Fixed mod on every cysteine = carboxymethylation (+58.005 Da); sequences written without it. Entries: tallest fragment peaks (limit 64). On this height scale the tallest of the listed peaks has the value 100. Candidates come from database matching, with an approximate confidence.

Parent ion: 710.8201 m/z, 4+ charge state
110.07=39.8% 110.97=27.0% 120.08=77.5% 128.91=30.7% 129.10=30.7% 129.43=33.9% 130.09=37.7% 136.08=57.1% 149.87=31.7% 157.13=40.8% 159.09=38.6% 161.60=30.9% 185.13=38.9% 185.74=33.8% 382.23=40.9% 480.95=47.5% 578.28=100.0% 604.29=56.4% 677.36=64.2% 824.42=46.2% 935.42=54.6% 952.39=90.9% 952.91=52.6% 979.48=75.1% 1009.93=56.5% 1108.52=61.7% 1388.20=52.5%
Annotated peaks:
ion	m/z
Imm-H	110.07
Imm-F	120.08
y1-H2O	129.10
y1-NH3	130.09
Imm-W	159.09
y6	578.28
y7	677.36
y8	824.42
b17²⁺	952.39
Interpretation: GHGDSVDQLCWHPSNPDLFVTASGDK
Reliability: 60%
Could also be: none close

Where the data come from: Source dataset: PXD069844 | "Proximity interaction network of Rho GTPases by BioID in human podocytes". Sample origin: Homo sapiens. Recorded for this sample: material: immortalized podocytes, streptavidin pulldown. The peptides result from digestion with trypsin. Spectra from Orbitrap Fusion.